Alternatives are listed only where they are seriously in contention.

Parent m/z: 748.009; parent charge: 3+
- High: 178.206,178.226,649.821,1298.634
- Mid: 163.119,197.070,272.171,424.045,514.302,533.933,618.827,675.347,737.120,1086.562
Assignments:
ion	m/z
y10^2	649.821
y10	1298.634
y8	1086.562
y2	272.171
y3	514.302
Likeliest peptide: GDVEEDEAVPDSEQDIK(gg)PR
Conf.: 60%

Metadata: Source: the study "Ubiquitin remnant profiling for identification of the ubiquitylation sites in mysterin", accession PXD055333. The sample was sourced from Homo sapiens. Experimental condition: strain: HEK293T; material: cells; genotype: mysterin RZ finger mutant (H4509A) overexpression; extract: K-ε-GG ubiquitin remnant peptide enrichment. Digestion of the proteins employed trypsin. Recorded with HCD fragmentation (instrument: Orbitrap Fusion Lumos).